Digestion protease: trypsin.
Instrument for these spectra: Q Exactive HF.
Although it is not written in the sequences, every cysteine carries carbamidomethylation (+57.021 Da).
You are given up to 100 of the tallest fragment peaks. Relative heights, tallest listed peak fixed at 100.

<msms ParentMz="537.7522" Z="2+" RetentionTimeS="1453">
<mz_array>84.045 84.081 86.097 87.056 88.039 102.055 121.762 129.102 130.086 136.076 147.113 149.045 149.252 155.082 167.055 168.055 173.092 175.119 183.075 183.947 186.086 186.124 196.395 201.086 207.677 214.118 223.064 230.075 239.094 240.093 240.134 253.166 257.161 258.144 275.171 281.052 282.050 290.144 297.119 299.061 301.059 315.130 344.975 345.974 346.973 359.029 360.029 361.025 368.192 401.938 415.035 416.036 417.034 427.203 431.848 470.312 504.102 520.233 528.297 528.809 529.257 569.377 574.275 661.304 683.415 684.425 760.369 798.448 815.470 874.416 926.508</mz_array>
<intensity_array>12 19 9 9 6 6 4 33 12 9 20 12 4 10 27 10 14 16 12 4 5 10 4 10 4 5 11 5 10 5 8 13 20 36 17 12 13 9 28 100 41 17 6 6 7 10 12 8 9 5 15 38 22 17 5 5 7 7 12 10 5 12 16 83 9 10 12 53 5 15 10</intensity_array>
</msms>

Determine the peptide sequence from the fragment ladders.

Precursor at m/z 537.7522 and 2+, hence neutral mass 1073.490 Da.

The y ions, taken from the C-terminus, build up from water plus a proton (19.018):
y1 175.119: +156.101 = R
y2 290.144: +115.025 = D
y3 427.203: +137.059 = H
y4 574.275: +147.072 = F
y5 661.304: +87.029 = S
y6 760.369: +99.065 = V
y7 874.416: +114.047 = N
MH+ - last y ion: 200.08 = possibly A + E

b ions, from the N-terminus, starting at a proton (1.007):
b2 201.086: +200.079 = possibly A + E
b3 315.130: +114.044 = N

So far the sequence reads [gap 200.079]NVSFHDR, with masses in place of the unread parts.

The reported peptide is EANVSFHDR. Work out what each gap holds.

EA accounts for the 200.079 gap (calc. 200.080).
The whole peptide comes to 1073.489 Da, against 1073.490 measured.

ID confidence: near certain
Matched peaks:
immonium E-H2O	84.045
immonium N	87.056
immonium D	88.039
a(1)	102.055
a(2)	173.092
y(1)	175.119
b(2)-H2O	183.075
b(2)	201.086
y(2)	290.144
b(3)-H2O	297.119
b(3)	315.130
y(3)	427.203
y(4)	574.275
y(5)	661.304
y(6)	760.369
y(7)	874.416